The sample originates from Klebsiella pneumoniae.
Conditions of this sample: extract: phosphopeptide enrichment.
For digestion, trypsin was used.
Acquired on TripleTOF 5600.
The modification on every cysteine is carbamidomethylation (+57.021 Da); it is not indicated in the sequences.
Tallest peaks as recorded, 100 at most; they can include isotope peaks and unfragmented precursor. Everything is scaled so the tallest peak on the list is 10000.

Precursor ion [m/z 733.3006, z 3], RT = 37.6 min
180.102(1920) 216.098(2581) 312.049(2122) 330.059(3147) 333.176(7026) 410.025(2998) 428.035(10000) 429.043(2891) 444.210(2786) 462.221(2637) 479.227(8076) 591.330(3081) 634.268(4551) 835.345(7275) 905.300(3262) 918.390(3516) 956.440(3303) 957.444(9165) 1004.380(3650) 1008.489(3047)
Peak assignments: {"333.176": "y_3 +GEK", "462.221": "y_4 +E", "634.268": "y_6 +GD", "835.345": "y_8 +SN", "905.300": "b_9", "1004.380": "b_10 +V", "444.210": "y_4-H2O"}
Putative IDs: {"SGTDDDPGCVVIM[Oxidation]SNGDEGEK": 0.90}
Modifications: oxidation on M13; Molecular formula: C85H136N24O40S2; Monoisotopic mass: 2196.8787 Da; Error: +0.6 ppm; Bonds covered: 6 of 20; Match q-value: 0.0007; Measured neutral mass: 2196.880 Da; Order not fixed by the main ion series: S1-C9, V11-M13, S14-N15, G16-D17, G19-K21